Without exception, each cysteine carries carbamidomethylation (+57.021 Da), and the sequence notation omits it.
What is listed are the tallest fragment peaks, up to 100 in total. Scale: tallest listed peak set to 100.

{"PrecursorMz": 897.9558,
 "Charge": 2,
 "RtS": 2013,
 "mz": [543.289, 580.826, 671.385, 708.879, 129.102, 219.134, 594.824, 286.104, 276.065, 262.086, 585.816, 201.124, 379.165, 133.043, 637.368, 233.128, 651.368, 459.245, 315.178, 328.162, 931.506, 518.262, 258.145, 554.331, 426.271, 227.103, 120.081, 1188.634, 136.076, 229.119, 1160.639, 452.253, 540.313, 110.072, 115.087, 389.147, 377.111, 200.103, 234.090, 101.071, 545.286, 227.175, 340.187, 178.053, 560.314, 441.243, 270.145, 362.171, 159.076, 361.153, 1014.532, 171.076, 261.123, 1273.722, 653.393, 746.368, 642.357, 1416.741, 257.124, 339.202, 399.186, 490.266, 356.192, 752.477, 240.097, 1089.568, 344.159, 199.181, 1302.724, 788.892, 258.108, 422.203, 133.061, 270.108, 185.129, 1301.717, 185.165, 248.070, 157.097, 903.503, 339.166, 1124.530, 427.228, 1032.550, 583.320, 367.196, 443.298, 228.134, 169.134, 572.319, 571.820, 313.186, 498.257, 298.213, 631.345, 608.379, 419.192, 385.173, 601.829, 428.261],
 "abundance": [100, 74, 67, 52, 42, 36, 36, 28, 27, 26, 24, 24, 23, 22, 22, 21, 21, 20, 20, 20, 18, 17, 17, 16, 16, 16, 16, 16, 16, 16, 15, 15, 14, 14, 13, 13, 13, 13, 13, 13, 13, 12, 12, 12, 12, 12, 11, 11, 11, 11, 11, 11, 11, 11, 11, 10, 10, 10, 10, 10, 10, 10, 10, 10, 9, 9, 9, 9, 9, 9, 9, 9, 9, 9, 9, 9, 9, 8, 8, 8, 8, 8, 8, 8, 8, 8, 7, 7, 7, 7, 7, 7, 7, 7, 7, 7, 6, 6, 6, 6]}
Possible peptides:
- TGRLDKPYTGVIDCTV (confidence 0.99)
Modified residues: only the fixed ones; Elemental formula: C77H127N21O26S; Monoisotopic mass: 1793.8982 Da; Precursor error: -0.6 ppm; Backbone bonds with an ion: 12 of 15; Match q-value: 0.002; Protein: ADP/ATP translocase (BOX15_Mlig015634g1, A0A267FYQ0); Location: 50-65; Species: Macrostomum lignano; Precursor neutral mass: 1793.897 Da; Termini: one end was not made by the enzyme; Order not fixed by the main ion series: T1-G2, P7-Y8, T15-V16
Fragment ions:
219.134: y2
379.165: y3
1124.530: y10
159.076: b2
315.178: b3
428.261: b4
543.289: b5
671.385: b6
931.506: b8
1032.550: b9
1089.568: b10
545.286: b10++
1188.634: b11
594.824: b11++
1301.717: b12
651.368: b12++
1416.741: b13
708.879: b13++
788.892: b14++
201.124: y2-H2O
361.153: y3-H2O
1014.532: b9-H2O
585.816: b11-H2O++
642.357: b12-H2O++
903.503: a8
1160.639: a11
1273.722: a12
258.145: int TGV
344.159: int PYT-H2O
362.171: int PYT
377.111: int DCT
389.147: int IDC
419.192: int PYTG
490.266: int KPYT
518.262: int PYTGV
631.345: int PYTGVI
133.043: immonium C(cam)
136.076: immonium Y
1302.724: b12 13C

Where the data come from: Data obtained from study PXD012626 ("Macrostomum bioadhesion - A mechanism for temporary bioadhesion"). Biological source: Macrostomum lignano. The sample: strain: DV1. Protein digestion was performed with trypsin. Spectra from Q Exactive, fragmentation method HCD.